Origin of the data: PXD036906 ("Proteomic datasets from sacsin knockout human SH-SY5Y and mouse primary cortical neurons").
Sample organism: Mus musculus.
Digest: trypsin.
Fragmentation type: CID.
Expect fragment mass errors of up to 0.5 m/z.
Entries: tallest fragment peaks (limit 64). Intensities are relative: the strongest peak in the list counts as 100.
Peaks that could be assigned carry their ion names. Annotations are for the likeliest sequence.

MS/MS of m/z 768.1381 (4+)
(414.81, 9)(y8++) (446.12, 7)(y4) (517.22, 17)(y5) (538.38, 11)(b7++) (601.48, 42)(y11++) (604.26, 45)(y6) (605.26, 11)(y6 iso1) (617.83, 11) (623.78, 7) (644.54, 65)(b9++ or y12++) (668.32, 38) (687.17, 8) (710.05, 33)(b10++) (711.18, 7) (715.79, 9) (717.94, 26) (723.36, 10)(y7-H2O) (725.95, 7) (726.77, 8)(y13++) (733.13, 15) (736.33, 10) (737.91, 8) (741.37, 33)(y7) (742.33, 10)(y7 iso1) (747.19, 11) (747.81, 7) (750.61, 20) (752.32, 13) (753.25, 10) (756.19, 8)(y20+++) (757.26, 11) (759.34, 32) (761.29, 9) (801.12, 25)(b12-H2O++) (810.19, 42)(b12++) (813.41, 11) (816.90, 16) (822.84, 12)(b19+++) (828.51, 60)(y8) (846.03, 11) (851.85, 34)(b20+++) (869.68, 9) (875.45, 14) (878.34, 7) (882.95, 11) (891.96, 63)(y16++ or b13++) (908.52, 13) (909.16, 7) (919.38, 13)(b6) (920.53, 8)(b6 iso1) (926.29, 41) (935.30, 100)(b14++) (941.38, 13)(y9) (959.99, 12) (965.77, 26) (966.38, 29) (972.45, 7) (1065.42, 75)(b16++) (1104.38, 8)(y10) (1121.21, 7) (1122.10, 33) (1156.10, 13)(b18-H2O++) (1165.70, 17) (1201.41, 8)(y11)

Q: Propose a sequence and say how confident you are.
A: [+229.1629]-AIYNIDRPDMISYSPYISHSAVGDR (99%)

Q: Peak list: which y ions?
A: y4, y5, y6, y7, y8, y9, y10, y11, y13 and y20.

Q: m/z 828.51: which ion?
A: m/z 828.51 is labelled y8, which refers to the last 8 residues (SHSAVGDR), charge 1+.